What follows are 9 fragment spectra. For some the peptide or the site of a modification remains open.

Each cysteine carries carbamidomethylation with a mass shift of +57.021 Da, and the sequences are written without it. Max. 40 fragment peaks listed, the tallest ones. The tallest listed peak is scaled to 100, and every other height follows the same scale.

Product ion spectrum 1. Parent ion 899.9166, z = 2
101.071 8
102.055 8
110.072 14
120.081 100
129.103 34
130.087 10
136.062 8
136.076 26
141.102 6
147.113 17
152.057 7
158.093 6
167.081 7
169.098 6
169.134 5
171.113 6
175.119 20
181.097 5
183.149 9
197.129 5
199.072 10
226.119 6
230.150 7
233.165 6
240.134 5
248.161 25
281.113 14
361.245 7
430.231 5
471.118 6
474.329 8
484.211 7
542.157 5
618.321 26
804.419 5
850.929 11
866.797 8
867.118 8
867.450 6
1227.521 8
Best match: ERES(ph)GQGESVADLLTK
Est. probability: 0.55
Lower-ranked matches: ERESGQGES(ph)VADLLTK (0.35)
Ion assignments (best match):
- 101.071: immonium Q
- 102.055: a1
- 129.103: y1-H2O
- 130.087: y1-NH3
- 147.113: y1
- 230.150: y2-H2O
- 248.161: y2
- 361.245: y3
- 474.329: y4
- 484.211: b4-H3PO4
- 850.929: precursor-H3PO4 2+
- 1227.521: b12-H3PO4

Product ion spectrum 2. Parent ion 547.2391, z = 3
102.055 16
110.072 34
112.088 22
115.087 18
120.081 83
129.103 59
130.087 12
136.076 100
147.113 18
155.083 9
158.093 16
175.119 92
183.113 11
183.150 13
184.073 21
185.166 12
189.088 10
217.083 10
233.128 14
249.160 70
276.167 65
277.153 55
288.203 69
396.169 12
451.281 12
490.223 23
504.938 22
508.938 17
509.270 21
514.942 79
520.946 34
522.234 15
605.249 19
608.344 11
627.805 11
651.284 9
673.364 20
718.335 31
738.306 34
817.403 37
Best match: KSSVSS(ph)FVSEMDTR
Est. probability: 0.40
Lower-ranked matches: KSSVS(ph)SFVSEMDTR (0.20); KSS(ph)VSSFVSEMDTR (0.15); KS(ph)SVSSFVSEMDTR (0.10)
Ion assignments (best match):
- 102.055: immonium E
- 112.088: immonium R-NH3
- 120.081: immonium F
- 158.093: y1-NH3
- 175.119: y1
- 276.167: y2
- 522.234: y4
- 738.306: y6

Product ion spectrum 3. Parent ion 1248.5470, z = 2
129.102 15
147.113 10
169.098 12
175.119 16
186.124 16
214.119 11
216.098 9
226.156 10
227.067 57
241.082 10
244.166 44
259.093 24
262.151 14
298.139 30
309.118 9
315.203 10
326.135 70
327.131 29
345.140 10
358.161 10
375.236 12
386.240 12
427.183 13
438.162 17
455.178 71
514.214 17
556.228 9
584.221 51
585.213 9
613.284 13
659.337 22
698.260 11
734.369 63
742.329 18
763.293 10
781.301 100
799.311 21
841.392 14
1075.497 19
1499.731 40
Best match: RMS(ph)GVST(ph)QHDLERHPTELSR
Est. probability: 0.25
Lower-ranked matches: RMS(ph)GVSTQHDLERHPT(ph)ELSR (0.25); RMSGVS(ph)T(ph)QHDLERHPTELSR (0.15); RMSGVS(ph)TQHDLERHPT(ph)ELSR (0.10)
Ion assignments (best match):
- 175.119: y1
- 262.151: y2
- 375.236: y3
- 698.260: b6
- 781.301: b7-H3PO4

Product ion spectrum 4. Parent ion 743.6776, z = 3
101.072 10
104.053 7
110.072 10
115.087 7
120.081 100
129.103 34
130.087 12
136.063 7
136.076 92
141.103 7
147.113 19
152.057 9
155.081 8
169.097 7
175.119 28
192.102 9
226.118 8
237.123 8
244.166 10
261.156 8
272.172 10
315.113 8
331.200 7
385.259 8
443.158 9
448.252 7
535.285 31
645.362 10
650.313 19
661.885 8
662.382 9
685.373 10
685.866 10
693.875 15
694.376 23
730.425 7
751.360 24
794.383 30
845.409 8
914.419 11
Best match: QALESQALGFTGGNS(ph)PM(ox)LSPK
Est. probability: 0.40
Lower-ranked matches: QALES(ph)QALGFTGGNSPM(ox)LSPK (0.10); QALESQALGFT(ph)GGNSPM(ox)LSPK (0.05)
Ion assignments (best match):
- 101.072: a1
- 104.053: immonium M
- 120.081: immonium F
- 129.103: y1-H2O
- 130.087: y1-NH3
- 147.113: y1
- 244.166: y2
- 331.200: y3
- 845.409: y17-H3PO4 2+

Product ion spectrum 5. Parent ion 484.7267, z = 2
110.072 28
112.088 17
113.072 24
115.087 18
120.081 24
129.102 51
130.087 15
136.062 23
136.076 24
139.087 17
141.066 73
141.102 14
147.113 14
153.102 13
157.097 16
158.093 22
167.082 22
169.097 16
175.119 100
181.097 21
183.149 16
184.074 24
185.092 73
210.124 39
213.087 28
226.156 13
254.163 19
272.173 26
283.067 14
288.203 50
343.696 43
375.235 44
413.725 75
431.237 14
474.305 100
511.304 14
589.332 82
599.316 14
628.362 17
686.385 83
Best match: TT(ph)PDVSIR
Est. probability: 0.70
Lower-ranked matches: T(ph)TPDVSIR (0.30)
Ion assignments (best match):
- 112.088: immonium R-NH3
- 158.093: y1-NH3
- 175.119: y1
- 185.092: b2-H3PO4
- 213.087: int PD
- 283.067: b2
- 288.203: y2
- 343.696: y6 2+
- 375.235: y3
- 474.305: y4
- 589.332: y5
- 686.385: y6

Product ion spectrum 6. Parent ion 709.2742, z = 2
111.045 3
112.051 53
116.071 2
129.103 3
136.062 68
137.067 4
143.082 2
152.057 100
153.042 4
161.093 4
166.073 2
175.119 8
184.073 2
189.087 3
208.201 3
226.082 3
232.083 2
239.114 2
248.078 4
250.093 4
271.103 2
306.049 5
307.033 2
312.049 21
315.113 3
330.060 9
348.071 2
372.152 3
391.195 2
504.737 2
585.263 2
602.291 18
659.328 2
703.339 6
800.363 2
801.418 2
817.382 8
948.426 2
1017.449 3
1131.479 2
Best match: TSNS(ph)MNTPNSER
Est. probability: 0.98
Lower-ranked matches: none
Chemical formula: C50H85N18O26PS | Calculated monoisotopic mass: 1416.5341 Da | Residues the ladder does not order: T1-S2, N3-S4, P8-N9, S10-E11
Ion assignments:
- 161.093: a2
- 175.119: y1
- 189.087: b2
- 372.152: b4-H3PO4
- 391.195: y3
- 585.263: y5-NH3
- 602.291: y5
- 703.339: y6
- 800.363: y7-NH3
- 817.382: y7
- 948.426: y8
- 1017.449: y9-H3PO4
- 1131.479: y10-H3PO4

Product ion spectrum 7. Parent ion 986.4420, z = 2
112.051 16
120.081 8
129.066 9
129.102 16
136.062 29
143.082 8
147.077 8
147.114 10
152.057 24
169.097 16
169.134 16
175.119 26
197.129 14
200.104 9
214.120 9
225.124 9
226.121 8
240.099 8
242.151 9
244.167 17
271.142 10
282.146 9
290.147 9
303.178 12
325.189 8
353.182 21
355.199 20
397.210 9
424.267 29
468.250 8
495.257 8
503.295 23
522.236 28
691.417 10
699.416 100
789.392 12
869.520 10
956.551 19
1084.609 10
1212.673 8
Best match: S(ph)STM(ox)EQQQSGIPVSIQR
Est. probability: 0.55
Lower-ranked matches: SS(ph)TM(ox)EQQQSGIPVSIQR (0.20); SST(ph)M(ox)EQQQSGIPVSIQR (0.20)
Ion assignments (best match):
- 175.119: y1
- 303.178: y2
- 355.199: int SGIP
- 503.295: y4
- 699.416: y6
- 869.520: y8
- 956.551: y9
- 1084.609: y10
- 1212.673: y11

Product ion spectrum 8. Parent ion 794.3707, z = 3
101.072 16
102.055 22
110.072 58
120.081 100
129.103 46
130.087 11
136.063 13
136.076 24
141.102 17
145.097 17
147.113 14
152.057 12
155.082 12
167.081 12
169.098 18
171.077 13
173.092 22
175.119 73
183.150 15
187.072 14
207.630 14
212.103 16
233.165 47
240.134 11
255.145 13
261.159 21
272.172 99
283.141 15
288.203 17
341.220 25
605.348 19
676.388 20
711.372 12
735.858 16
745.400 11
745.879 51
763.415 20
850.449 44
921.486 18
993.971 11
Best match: IFGGSTDNLSIS(ph)STASSASVMIR
Est. probability: 0.30
Lower-ranked matches: IFGGSTDNLSISS(ph)TASSASVMIR (0.25); IFGGSTDNLS(ph)ISSTASSASVMIR (0.15); IFGGSTDNLSISST(ph)ASSASVMIR (0.10)
Ion assignments (best match):
- 120.081: immonium F
- 175.119: y1
- 233.165: a2
- 261.159: b2
- 288.203: y2
- 605.348: y5
- 676.388: y6
- 745.400: y7-H2O
- 763.415: y7
- 850.449: y8
- 921.486: y9

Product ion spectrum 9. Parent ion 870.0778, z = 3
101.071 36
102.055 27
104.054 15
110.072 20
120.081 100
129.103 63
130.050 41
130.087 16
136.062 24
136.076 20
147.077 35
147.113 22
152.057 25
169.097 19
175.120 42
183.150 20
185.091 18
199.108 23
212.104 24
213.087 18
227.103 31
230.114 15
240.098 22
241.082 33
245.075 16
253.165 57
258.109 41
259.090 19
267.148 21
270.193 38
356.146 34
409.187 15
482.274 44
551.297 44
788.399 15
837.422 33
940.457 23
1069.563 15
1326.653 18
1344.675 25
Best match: IRPDS(ph)PSTTQTPSSTRPVSEKEQ
Est. probability: 0.45
Lower-ranked matches: IRPDSPSTTQT(ph)PSSTRPVSEKEQ (0.10)
Ion assignments (best match):
- 101.071: immonium Q
- 102.055: immonium E
- 130.050: y1-NH3
- 147.077: y1
- 175.120: b3-H2O 2+
- 253.165: b2-NH3
- 258.109: y2-H2O
- 259.090: y2-NH3
- 270.193: b2
- 482.274: b4
- 551.297: b5-H3PO4
- 837.422: precursor-H3PO4 3+
- 1326.653: y12-H2O
- 1344.675: y12

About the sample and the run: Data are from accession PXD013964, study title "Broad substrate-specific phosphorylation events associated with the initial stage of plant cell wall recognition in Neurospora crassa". Sample origin: Neurospora crassa. Proteins were subjected to digestion with trypsin. Acquisition instrument: Q Exactive.